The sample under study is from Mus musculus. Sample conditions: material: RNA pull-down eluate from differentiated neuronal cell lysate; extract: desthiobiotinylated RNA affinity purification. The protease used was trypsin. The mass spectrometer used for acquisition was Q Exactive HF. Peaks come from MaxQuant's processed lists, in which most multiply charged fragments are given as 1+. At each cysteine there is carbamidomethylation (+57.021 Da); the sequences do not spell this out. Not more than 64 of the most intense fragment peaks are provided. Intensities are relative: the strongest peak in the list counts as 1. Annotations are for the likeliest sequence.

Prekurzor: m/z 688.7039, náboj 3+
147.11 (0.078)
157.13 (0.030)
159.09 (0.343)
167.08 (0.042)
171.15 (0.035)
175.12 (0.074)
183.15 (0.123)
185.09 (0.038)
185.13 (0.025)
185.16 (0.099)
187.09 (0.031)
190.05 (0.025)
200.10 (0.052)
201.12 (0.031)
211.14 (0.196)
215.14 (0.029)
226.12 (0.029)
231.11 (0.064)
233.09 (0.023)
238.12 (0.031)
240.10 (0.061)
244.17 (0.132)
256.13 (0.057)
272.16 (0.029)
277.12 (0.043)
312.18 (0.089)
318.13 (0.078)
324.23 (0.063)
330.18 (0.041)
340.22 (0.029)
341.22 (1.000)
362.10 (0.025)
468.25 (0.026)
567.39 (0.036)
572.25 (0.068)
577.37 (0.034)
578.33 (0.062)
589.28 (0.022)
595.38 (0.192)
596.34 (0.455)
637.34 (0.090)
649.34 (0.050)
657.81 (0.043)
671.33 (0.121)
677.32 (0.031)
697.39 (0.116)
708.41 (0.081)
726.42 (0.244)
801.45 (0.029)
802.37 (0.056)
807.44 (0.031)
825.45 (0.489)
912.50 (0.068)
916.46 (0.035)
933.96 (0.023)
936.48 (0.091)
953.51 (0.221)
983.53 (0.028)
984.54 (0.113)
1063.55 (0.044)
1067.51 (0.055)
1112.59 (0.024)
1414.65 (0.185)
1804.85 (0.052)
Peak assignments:
y1 +K	147.11
y2 +P	244.17
y3 +P	341.22
y6 +PGT	596.34
y7 +T	697.39
y9 +GA	825.45
y10 +Q	953.51
b2 +PL	211.14
b3 +L	324.23
b6 +TGL	595.38
b7 +M	726.42
b8 +W	912.50
b9 +A	983.53
y6-H2O	578.33
y9-H2O	807.44
y10-NH3	936.48
y10-H2O++	468.25
y11-H2O	1063.55
b6-H2O	577.37
b7-H2O	708.41
a2	183.15
a6	567.39
int. AQ	200.10
int. LT	215.14
int. LTG	272.16
int. MW	318.13
Imm-W	159.09
Proposed peptides:
- PLLTGLMWAQQGATPGTPPK (confidence 99%)
Modified residues: none | Chemical formula: C94H150N24O26S | Precursor mass error: +1.2 ppm | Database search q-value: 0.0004 | Observed mass: 2063.090 Da | Residues the ladder does not order: P1-L2, T4-L6, G12-A13, P15-T17